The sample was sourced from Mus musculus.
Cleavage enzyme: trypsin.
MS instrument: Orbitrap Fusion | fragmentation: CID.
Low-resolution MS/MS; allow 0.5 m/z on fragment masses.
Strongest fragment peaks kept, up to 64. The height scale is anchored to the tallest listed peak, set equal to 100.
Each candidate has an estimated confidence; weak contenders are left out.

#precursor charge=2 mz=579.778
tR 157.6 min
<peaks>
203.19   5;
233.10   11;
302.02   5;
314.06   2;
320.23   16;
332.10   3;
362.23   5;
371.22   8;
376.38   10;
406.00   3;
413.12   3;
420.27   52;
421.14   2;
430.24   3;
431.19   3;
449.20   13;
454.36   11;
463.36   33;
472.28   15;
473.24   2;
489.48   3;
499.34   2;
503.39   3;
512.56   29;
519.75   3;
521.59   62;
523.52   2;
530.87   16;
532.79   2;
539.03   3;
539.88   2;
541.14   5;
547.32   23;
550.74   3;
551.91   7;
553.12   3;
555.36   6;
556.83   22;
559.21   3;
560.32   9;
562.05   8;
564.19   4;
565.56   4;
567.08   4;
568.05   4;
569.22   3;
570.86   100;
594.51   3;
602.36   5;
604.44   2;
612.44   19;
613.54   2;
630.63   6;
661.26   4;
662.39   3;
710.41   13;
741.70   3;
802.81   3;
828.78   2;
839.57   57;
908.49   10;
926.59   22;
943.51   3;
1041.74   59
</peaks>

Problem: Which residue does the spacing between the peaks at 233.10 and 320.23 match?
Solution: Peak-to-peak difference 87.13; matches serine (S), residue mass 87.03.

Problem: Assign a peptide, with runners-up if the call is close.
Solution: (tmt)-LSS(ph)IESDV
Reliability: highly likely
Alternatives: (tmt)-LS(ph)SIESDV - less likely

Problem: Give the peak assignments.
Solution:
* 570.86 = parent-H2O^2
* 1041.74 = b7
* 839.57 = b5
* 926.59 = b6
* 612.44 = b4-H3PO4
* 530.87 = parent-H3PO4^2
* 320.23 = y3
* 710.41 = b4
* 449.20 = y4
* 233.10 = y2
* 908.49 = b6-H2O
* 431.19 = y4-H2O
* 943.51 = b7-H3PO4
* 430.24 = b2
* 613.54 = b4-H3PO4+i
* 499.34 = b3-H3PO4